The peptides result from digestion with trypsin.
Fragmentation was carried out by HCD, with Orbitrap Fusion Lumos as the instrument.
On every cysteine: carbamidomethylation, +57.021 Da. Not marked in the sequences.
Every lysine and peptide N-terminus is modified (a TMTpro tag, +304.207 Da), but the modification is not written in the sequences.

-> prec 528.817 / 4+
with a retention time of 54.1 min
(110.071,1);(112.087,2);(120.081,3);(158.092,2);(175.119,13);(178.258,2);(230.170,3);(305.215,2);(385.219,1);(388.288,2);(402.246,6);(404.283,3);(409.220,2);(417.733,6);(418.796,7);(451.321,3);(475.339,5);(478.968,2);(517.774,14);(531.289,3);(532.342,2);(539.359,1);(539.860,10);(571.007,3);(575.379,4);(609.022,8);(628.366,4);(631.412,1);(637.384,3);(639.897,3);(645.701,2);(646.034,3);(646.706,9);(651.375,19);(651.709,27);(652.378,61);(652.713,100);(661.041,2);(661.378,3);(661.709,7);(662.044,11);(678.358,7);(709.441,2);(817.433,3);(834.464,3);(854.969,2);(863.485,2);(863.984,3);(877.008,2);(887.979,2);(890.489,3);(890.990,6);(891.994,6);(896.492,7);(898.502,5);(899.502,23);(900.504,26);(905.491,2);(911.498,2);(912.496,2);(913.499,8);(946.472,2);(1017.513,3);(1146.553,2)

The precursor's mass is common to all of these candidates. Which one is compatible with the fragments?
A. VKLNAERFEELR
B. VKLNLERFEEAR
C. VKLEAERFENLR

C, peptide VKLEAERFENLR. Matched b and y ions: 6 for A, 5 for B and 16 for C.

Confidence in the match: 0.99
Annotated peaks:
517.774 → y8^2
175.119 → y1
539.860 → b4^2
609.022 → b10^3
678.358 → y5
418.796 → b2^2
417.733 → y6^2
402.246 → y3
475.339 → b3^2
575.379 → b5^2
531.289 → y4
571.007 → b9^3
1017.513 → y8-NH3
817.433 → y6-NH3
834.464 → y6
639.897 → b6^2
404.283 → b1
120.081 → Imm-F
305.215 → intact tag
1146.553 → y9-NH3
478.968 → b7^3
946.472 → y7-NH3
158.092 → y1-NH3
709.441 → b7-NH3^2
409.220 → y6-NH3^2
112.087 → Imm-R-NH3
385.219 → y3-NH3